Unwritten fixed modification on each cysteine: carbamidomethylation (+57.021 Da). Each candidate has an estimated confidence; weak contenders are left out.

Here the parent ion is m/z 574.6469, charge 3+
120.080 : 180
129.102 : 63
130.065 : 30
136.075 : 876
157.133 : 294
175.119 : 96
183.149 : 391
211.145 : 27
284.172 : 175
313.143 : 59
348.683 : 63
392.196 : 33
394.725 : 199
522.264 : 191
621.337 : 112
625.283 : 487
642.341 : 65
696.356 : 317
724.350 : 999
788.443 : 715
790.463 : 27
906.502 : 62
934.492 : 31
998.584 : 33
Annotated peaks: 120.080 is imm F; 129.102 is y_1-H2O; 183.149 is int. PI-CO; 211.145 is int. PI; 284.172 is y_2; 313.143 is b_5^2+; 392.196 is int. PFF; 394.725 is y_6^2+; 625.283 is b_5; 642.341 is int. PFFLH; 696.356 is a_6; 724.350 is b_6; 788.443 is y_6; 934.492 is b_8; 998.584 is y_8
Peptide: (-17.03)-QRNWGVPIPFFLHK (probable)
Mass error: -0.8 ppm; Explained intensity: 68%; Protein's organism: Pseudomonas putida

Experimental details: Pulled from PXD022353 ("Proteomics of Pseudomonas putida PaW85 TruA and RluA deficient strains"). Derived from Pseudomonas putida KT2440. Recorded for this sample: strain: PaW85 (KT2440 isogenic); material: whole cells; genotype: wild type; medium: M9 glucose + casamino acids; time: mid-log phase. The digestion used trypsin. For these measurements the instrument was LTQ Orbitrap XL.